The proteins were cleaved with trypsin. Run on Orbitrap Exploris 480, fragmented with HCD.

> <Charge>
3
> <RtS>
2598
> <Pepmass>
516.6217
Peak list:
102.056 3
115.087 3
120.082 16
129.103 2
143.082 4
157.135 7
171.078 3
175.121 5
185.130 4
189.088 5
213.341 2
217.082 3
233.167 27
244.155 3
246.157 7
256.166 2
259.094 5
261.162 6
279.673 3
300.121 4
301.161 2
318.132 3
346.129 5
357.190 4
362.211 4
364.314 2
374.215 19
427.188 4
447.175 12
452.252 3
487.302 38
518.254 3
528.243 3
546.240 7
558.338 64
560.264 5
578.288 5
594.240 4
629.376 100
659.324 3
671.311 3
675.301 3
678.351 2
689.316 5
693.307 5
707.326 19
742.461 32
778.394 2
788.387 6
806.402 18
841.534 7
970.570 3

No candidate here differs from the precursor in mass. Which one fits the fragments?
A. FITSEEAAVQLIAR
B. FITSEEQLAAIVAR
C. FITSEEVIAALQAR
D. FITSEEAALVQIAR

The peptide is FITSEEVIAALQAR (C).

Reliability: 99%
Assignments: 175.121 is y1; 246.157 is y2; 374.215 is y3; 487.302 is y4; 244.155 is y4(2+); 558.338 is y5; 279.673 is y5(2+); 629.376 is y6; 742.461 is y7; 841.534 is y8; 970.570 is y9; 261.162 is b2; 362.211 is b3; 578.288 is b5; 707.326 is b6; 806.402 is b7; 357.190 is y3-NH3; 689.316 is b6-H2O; 788.387 is b7-H2O; 233.167 is a2; 115.087 is int AA-CO; 143.082 is int AA; 157.135 is int IA-CO; 171.078 is int TS-H2O; 185.130 is int IA; 189.088 is int TS; 217.082 is int SE; 256.166 is int IAA; 259.094 is int EE; 300.121 is int TSE-H2O; 318.132 is int TSE; 346.129 is int SEE; 447.175 is int TSEE; 102.056 is E immonium; 120.082 is F immonium